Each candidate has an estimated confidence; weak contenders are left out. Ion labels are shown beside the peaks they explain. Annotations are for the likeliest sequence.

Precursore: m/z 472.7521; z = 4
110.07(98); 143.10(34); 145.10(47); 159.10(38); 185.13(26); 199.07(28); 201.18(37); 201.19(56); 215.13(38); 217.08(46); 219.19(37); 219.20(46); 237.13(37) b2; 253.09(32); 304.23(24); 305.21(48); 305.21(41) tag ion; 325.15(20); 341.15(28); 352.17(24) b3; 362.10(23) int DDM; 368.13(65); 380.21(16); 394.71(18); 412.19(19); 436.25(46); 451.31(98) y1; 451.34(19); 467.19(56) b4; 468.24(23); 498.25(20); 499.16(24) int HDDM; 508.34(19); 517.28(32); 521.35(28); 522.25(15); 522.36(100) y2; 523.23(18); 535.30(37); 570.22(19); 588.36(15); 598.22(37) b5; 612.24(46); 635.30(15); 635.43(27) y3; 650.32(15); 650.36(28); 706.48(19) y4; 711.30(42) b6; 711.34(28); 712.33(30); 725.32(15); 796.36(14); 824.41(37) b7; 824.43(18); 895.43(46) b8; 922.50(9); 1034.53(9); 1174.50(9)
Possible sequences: {"VHDDMLLAASEALAK(itraq8)": "99%"}
PTMs: an iTRAQ 8-plex tag on K15; Neutral mass: 1886.979 Da

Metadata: Sample: Arachis hypogaea. Sample conditions: run type: fraction series; material: shell; extract: high-pH reversed-phase peptide fraction; itraq channels: mixed treatment conditions. Cleavage enzyme: trypsin. These spectra were measured on TripleTOF 5600.